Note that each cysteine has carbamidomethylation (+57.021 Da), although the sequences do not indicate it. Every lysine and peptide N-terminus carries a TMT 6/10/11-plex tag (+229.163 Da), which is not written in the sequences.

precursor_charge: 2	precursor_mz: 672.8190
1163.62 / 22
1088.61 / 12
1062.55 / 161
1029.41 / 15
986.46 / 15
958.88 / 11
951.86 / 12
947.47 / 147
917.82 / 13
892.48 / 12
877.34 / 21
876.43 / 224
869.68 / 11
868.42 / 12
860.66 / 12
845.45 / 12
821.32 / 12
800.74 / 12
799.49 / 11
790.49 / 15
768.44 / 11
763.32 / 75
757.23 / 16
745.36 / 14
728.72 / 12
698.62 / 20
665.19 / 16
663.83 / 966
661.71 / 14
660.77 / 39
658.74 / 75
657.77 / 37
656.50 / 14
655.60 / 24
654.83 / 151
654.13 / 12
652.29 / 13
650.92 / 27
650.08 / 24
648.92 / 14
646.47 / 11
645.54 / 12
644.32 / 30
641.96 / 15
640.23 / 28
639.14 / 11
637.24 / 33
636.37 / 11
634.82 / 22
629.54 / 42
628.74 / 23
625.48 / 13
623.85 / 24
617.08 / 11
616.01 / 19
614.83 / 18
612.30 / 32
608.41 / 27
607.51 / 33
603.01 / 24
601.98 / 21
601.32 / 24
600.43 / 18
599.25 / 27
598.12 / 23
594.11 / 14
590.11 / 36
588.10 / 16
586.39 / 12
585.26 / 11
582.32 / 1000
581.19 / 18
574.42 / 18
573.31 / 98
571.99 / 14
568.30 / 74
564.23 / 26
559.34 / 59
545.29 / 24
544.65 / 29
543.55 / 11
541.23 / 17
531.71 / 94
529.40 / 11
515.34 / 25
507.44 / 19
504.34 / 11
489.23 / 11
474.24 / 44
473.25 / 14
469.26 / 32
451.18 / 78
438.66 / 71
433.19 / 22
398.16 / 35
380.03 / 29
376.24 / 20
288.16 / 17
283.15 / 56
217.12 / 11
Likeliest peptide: EMSWIADTY [very strong]
Modifications: only the fixed ones
Formula: C58[13C]4H90N11[15N]O19S
Error: -2.7 ppm
Explained intensity: 58%
Bonds covered: 5 of 8
Taxon: Rattus norvegicus
Fragment assignments:
283.15,y2
398.16,y3
469.26,y4
582.32,y5
763.32,b4
876.43,b5
947.47,b6
1062.55,b7
1163.62,b8
451.18,y4-H2O
564.23,y5-H2O
559.34,b3-H2O
663.83,precursor-H2O²⁺
877.34,b5 13C

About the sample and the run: Source species: Rattus norvegicus. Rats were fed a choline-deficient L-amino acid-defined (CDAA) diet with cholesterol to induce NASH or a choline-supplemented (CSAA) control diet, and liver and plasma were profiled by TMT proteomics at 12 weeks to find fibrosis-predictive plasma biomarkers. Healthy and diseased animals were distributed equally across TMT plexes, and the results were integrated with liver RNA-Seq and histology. Sample details: strain: Han Wistar (RjHan:WI); time: 12 weeks on diet; diet: CDAA and CSAA animals mixed in one TMT plex. Enzyme used for proteolysis: trypsin. Precursors were fragmented using CID; instrument: Orbitrap Fusion Lumos. Fragment masses are of low resolution, good to about 0.5 m/z.